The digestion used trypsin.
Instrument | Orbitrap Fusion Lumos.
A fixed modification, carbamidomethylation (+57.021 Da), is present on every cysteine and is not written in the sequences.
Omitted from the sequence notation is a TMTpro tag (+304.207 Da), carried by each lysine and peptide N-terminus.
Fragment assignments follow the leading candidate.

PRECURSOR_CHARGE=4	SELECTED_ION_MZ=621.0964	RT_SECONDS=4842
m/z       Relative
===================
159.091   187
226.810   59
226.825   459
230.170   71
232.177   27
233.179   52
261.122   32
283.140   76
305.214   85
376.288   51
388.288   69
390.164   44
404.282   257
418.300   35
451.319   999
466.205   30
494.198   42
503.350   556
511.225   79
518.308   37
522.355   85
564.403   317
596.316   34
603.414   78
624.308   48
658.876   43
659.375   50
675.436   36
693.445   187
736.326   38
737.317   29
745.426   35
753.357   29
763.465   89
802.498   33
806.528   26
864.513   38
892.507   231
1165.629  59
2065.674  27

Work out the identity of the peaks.
y1: 451.319
y2: 564.403
y3: 693.445
y4: 806.528
y10++: 658.876
b1: 404.282
b2: 503.350
b4: 763.465
b5: 892.507
b7: 1165.629
y3-H2O: 675.436
a1: 376.288
a5: 864.513
int(PY): 261.122
int(PGQ): 283.140
int(PYE): 390.164
int(PGQGGN): 511.225
Imm-W: 159.091
cleaved tag: 305.214
y10++ M+1: 659.375

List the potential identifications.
{"VVPYEWSPGQGGNIEIK": "99%"}

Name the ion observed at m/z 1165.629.
You are looking at b7 at m/z 1165.629, which corresponds to the first 7 residues (VVPYEWS), charge 1+.

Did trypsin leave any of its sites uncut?
No, none.